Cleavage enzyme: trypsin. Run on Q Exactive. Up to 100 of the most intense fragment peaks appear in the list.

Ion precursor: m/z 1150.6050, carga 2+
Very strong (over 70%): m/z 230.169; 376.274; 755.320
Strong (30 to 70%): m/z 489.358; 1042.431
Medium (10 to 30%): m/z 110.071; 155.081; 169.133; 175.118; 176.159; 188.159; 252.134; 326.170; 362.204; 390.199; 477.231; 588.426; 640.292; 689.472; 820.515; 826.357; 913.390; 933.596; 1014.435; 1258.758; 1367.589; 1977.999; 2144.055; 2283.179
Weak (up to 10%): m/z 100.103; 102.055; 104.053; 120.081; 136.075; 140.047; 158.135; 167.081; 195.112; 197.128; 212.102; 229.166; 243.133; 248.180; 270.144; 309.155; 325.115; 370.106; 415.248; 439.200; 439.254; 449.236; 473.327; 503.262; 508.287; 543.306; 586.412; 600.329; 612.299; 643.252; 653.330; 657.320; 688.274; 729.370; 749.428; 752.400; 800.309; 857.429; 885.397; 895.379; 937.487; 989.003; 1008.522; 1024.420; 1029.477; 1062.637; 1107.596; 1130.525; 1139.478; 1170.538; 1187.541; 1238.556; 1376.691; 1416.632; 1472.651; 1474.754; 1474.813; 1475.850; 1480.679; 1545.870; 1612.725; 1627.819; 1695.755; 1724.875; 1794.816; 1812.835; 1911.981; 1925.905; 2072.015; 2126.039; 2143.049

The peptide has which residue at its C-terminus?
K, that is, lysine.

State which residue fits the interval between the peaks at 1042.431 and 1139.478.
The peaks are 97.047 apart, matching proline (P) with residue mass 97.053.

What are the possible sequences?
[TMT6plex]-C[Carbamidomethyl]SYDASEPVELMTVLK[TMT6plex] (almost certain)

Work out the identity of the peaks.
230.17 is whole tag, 376.27 is y1, 755.32 is b4, 1042.43 is b7, 489.36 is y2, 390.20 is b1, 1258.76 is y9, 913.39 is b6, 826.36 is b5, 689.47 is y4, 326.17 is int EPV, 588.43 is y3, 477.23 is b2, 362.20 is a1, 820.52 is y5, 1014.44 is a7, 1367.59 is b10, 933.60 is y6, 640.29 is b3, 169.13 is int PV-CO, 197.13 is int PV, 612.30 is a3, 1024.42 is b7-H2O, 1238.56 is b9, 1480.68 is b11, 449.24 is a2, 1062.64 is y7, 1545.87 is y12, 136.08 is Imm-Y, 439.25 is int PVEL, 102.06 is Imm-E, 895.38 is b6-H2O, 243.13 is int EL, 1139.48 is b8, 885.40 is a6, 104.05 is Imm-M

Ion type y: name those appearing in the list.
y1, y2, y3, y4, y5, y6, y7, y9 and y12.

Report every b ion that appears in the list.
b1, b2, b3, b4, b5, b6, b7, b8, b9, b10 and b11.